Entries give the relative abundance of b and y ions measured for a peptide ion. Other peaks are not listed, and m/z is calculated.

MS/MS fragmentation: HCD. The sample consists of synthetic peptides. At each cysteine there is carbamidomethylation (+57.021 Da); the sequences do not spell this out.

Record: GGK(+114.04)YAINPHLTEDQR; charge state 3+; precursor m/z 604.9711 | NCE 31
115.050 8 b2
175.119 14 y1
303.178 53 y2
357.188 35 b3
449.723 15 y7++
498.249 24 y8++
520.251 100 b4
555.270 17 y9++
591.289 7 b5
611.812 19 y10++
647.331 39 y11++
648.295 19 y5
704.373 7 b6
728.863 63 y12++
761.379 22 y6
818.416 15 b7
898.438 7 y7
995.490 21 y8

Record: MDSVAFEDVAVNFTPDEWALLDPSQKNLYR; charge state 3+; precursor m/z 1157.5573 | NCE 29
175.119 6 y1
247.075 6 b2
334.107 12 b3
433.175 5 b4
503.277 9 y8++
504.212 11 b5
565.309 5 y4
651.281 6 b6
780.323 5 b7
866.954 5 y14++
895.350 11 b8
972.994 32 y16++
994.419 6 b9
1005.548 100 y8
1023.518 25 y17++
1065.456 9 b10
1097.052 17 y18++
1120.575 20 y9
1154.074 65 y19++
1164.524 3 b11
1203.608 46 y20++
1233.659 14 y10
1239.127 57 y21++
1288.661 18 y22++
1346.174 23 y23++
1417.780 8 y12
1425.635 3 b13
1484.230 23 y25++
1519.748 12 y26++
1944.981 9 y16

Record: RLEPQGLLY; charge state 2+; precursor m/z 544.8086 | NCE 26
182.081 31 y1
295.165 31 y2
312.677 2 b5++
341.188 14 b6++
397.730 21 b7++
399.235 9 b3
454.272 9 b8++
624.346 7 b5
681.368 37 b6
690.382 6 y6
794.452 100 b7
907.536 49 b8

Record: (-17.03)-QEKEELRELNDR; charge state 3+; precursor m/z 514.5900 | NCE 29
175.119 32 y1
241.082 5 b2
290.146 1 y2
369.177 6 b3
401.712 9 y6++
404.189 7 y3
448.727 5 b7++
458.254 100 y7++
498.219 16 b4
513.249 6 b8++
517.273 6 y4
522.775 66 y8++
569.791 3 b9++
587.297 96 y9++
626.812 4 b10++
627.262 21 b5
646.315 8 y5
651.344 23 y10++
684.326 30 b11++
740.346 2 b6

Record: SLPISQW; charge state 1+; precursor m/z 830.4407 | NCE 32
201.123 15 b2
298.176 75 b3
333.156 19 y2
420.188 29 y3
626.351 16 b6
630.325 100 y5

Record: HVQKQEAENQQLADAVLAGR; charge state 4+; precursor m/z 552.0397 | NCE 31
175.119 14 y1
208.634 5 y4++
232.140 12 y2
237.135 15 b2
247.148 3 b4++
258.169 3 y5++
303.178 43 y3
311.177 5 b5++
365.193 9 b3
398.195 23 b10+++
411.217 13 b7++
416.262 100 y4
440.881 13 b11+++
475.738 12 b8++
478.576 5 b12+++
502.255 8 b13+++
515.330 49 y5
532.760 21 b9++
540.597 3 b14+++
586.367 32 y6
596.789 29 b10++
597.299 21 b16+++
660.818 68 b11++
701.394 70 y7
717.360 21 b12++
750.389 6 b6
752.879 4 b13++
772.431 66 y8
810.392 28 b14++
821.426 5 b7
845.911 13 b15++
885.515 15 y9
895.445 2 b16++
950.469 5 b8
1192.571 3 b10

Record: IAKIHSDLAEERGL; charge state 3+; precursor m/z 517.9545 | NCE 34
132.102 21 y1
185.128 25 b2
189.123 5 y2
282.187 5 b5++
313.223 10 b3
325.703 3 b6++
337.677 3 y6++
345.224 14 y3
383.216 33 b7++
474.267 51 y4
475.277 8 b9++
563.366 4 b5
563.778 89 y10++
603.310 56 y5
604.320 12 b11++
620.320 22 y11++
674.347 75 y6
684.367 43 y12++
710.881 20 b13++
719.886 100 y13++
765.425 17 b7
787.431 34 y7
902.458 25 y8
989.490 57 y9
1126.549 31 y10
1239.633 8 y11

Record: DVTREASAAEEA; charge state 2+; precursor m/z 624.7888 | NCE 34
215.103 7 b2
219.098 13 y2
348.140 4 y3
380.185 3 b7++
415.704 6 b8++
451.222 6 b9++
472.251 6 b4
601.294 9 b5
672.331 18 b6
759.363 28 b7
830.400 85 b8
901.437 96 b9
1030.480 100 b10
1034.475 6 y10
1159.523 3 b11

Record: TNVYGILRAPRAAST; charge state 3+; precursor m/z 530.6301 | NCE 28
120.066 2 y1
216.098 62 b2
315.166 12 b3
471.778 5 y9++
528.320 5 y10++
556.830 96 y11++
638.362 100 y12++
687.896 82 y13++
735.912 2 b14++
744.918 15 y14++

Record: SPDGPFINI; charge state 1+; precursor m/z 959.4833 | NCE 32
185.092 18 b2
246.145 13 y2
300.119 17 b3
357.140 54 b4
359.229 11 y3
454.193 23 b5
601.262 100 b6
603.350 27 y5
660.372 11 y6
714.346 78 b7
828.389 24 b8
872.451 12 y8

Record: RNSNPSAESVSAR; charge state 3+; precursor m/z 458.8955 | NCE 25
175.119 6 y1
216.632 2 y4++
236.617 8 b4++
246.156 7 y2
260.148 1 y5++
271.151 2 b2
285.143 11 b5++
328.659 12 b6++
333.188 41 y3
358.183 3 b3
364.178 4 b7++
428.699 8 b8++
432.257 26 y4
452.230 19 y9++
472.226 100 b4
519.289 76 y5
600.784 1 b12++
648.331 68 y6
656.311 19 b6
719.368 76 y7
727.348 32 b7
806.400 9 y8
856.391 9 b8
903.453 2 y9
943.423 3 b9